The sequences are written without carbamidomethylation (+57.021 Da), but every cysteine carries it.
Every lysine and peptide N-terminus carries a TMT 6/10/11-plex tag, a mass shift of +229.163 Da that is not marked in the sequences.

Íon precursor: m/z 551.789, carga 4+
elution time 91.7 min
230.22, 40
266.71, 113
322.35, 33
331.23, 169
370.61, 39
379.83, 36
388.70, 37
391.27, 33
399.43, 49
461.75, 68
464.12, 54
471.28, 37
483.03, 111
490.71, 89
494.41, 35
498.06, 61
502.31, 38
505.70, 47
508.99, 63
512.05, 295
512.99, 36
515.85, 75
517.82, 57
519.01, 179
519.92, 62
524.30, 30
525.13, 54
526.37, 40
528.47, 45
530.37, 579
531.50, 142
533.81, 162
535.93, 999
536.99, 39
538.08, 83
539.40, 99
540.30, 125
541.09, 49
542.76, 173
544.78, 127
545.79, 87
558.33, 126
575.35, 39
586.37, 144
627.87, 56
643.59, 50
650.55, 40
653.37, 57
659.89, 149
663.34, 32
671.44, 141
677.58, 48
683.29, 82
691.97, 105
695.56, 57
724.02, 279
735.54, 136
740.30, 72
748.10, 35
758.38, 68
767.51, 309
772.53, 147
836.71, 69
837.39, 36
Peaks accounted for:
y2++ +KR: 266.71
y3++ +E: 331.23
y8++: 659.89
y9++ +A: 695.56
y10++ +G: 724.02
y10+++: 483.03
y11++ +S: 767.51
y11+++: 512.05
b3 +AIG: 471.28
b4 +S: 558.33
b5 +I: 671.44
b13++: 772.53
b4-H2O: 540.30
b5-H2O: 653.37
a4: 530.37
Likeliest peptide: AIGSISGAM[Oxidation]HEEDEKR
Chance of being right: 99%
Chemical formula: C86[13C]8H156N24[15N]2O32S; Calculated mass: 2203.1309 Da; Precursor neutral mass: 2203.127 Da; Cleavage: one end was not made by the enzyme; Order not fixed by the main ion series: A1-G3, M9-D13, K15-R16

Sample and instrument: The sample originates from Rattus norvegicus. Recorded for this sample: strain: Han Wistar (RjHan:WI); time: 12 weeks on diet; diet: CDAA and CSAA animals mixed in one TMT plex. Enzymatic digestion was performed using trypsin. For these measurements the instrument was Orbitrap Fusion Lumos and fragmentation was done by CID. Expect fragment mass errors of up to 0.5 m/z.